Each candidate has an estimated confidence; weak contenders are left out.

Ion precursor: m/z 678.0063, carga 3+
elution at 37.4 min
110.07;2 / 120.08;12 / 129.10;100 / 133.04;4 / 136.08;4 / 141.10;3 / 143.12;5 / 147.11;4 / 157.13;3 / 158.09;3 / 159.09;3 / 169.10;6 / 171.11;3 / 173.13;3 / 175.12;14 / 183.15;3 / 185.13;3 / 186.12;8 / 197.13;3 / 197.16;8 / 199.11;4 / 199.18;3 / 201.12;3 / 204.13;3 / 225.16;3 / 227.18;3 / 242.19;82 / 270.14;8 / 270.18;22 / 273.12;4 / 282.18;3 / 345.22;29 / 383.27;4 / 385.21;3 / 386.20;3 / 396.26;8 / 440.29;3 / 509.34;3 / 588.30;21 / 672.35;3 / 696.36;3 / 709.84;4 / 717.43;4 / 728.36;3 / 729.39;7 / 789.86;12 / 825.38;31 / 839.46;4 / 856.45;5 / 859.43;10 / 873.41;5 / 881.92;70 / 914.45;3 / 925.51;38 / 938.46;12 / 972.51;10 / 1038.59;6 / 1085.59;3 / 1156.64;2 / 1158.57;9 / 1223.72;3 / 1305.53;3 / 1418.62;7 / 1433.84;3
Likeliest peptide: (+57.02)-VILAC(+57.02)NEPFWERDGIR
ID confidence: good, 85%
Modifications: carbamidomethylation on the N-terminus and carbamidomethylation on C5 | Chemical formula: C90H138N26O26S | Calculated monoisotopic mass: 2030.9996 Da | Mass error: -1.3 ppm | Explained intensity: 69% | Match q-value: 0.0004 | From protein: Amine oxidase (LOC100147151, F7CWC8) | Residues: 354-369 | Organism: Equus caballus | Neutral mass: 2030.997 Da | Residues whose order the peaks leave open: N6-E7, P8-D13, G14-I15
Fragment assignments: 129.10 a1, 242.19 a2, 881.92 y14++, 825.38 y13++, 345.22 y3, 270.18 b2, 588.30 y9++, 175.12 y1, 789.86 y12++, 120.08 F immonium, 938.46 y15++, 1158.57 y9-NH3, 143.12 internal-GI-CO, 873.41 y14-NH3++, 709.84 y11++, 133.04 C(cam) immonium, 159.09 W immonium, 199.18 internal-IL-CO, 914.45 y7-NH3, 171.11 internal-GI, 185.13 internal-LA, 227.18 internal-IL, 157.13 internal-LA-CO, 158.09 y1-NH3

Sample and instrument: Source species: Equus caballus. Conditions of this sample: material: embryo (conceptus). Proteins were cut into peptides with trypsin. Peptides were fragmented with HCD and the spectra were recorded on Q Exactive HF.